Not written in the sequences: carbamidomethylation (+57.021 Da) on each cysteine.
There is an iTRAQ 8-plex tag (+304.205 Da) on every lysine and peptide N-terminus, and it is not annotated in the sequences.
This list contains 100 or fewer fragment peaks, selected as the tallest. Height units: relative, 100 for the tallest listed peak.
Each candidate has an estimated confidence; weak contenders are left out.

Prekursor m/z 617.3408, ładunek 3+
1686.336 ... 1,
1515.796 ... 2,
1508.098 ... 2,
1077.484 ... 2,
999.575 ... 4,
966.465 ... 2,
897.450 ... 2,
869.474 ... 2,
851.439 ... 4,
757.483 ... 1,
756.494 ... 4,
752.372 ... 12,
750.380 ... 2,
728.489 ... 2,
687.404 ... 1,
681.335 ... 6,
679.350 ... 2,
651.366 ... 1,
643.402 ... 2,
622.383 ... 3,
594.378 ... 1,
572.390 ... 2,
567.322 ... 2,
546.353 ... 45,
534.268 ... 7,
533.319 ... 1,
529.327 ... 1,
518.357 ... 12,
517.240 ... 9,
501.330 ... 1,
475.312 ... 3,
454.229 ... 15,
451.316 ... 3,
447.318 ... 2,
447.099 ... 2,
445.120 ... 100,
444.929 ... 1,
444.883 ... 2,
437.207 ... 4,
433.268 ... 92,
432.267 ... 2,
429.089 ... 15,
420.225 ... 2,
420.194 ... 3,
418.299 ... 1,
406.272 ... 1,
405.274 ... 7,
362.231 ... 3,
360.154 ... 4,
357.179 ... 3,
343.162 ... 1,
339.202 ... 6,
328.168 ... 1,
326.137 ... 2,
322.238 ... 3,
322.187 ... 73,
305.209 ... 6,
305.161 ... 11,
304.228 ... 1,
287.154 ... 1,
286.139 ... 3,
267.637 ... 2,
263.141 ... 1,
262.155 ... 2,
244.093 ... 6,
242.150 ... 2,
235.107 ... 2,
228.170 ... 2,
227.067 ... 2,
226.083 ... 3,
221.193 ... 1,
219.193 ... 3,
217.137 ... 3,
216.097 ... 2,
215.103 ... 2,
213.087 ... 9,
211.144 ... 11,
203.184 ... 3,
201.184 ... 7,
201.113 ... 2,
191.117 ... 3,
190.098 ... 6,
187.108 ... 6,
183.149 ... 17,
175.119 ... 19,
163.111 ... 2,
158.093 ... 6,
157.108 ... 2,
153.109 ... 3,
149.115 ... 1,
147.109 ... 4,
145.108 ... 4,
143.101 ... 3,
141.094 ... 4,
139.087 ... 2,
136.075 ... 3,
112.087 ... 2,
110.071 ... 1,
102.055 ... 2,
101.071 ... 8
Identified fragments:
175.119  y1+ +R
322.187  y2+ +F
437.207  y3+ +D
534.268  y4+ +P
267.637  y4++
681.335  y5+ +F
752.372  y6+ +A
851.439  y7+ +V
966.465  y8+ +D
433.268  b1+ +Q
546.353  b2+ +I
643.402  b3+ +P
756.494  b4+ +L
999.575  b6+ +QD
157.108  y1-H2O+
158.093  y1-NH3+
305.161  y2-NH3+
517.240  y4-NH3+
1077.484  y9-NH3+
529.327  b2-NH3+
405.274  a1+
518.357  a2+
728.489  a4+
183.149  internal-IP-CO
187.108  internal-DV-CO
211.144  internal-IP
213.087  internal-PD
215.103  internal-DV
216.097  internal-QD-CO
242.150  internal-LQ
244.093  internal-QD
286.139  internal-DVA
339.202  internal-PLQ
343.162  internal-QDV
357.179  internal-LQD
360.154  internal-FPD
454.229  internal-PLQD
101.071  immonium Q
112.087  immonium R-NH3
305.209  tag ion
406.272  a1+ isotope
Peptide: QIPLQDVAFPDFR
Estimated confidence: very strong
Molecular formula: C79[13C]7H132N21[15N]O23
Calculated mass: 1849.0041 Da
Cleavages seen: 12 of 12
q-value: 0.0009
Order taken from the database: none

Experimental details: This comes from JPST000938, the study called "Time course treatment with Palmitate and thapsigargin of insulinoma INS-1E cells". The sample derives from Rattus rattus. Sample details: material: INS-1E insulinoma cells; strain: INS-1E. Digestion protease: trypsin. Which instrument and fragmentation? LTQ Orbitrap Velos and HCD.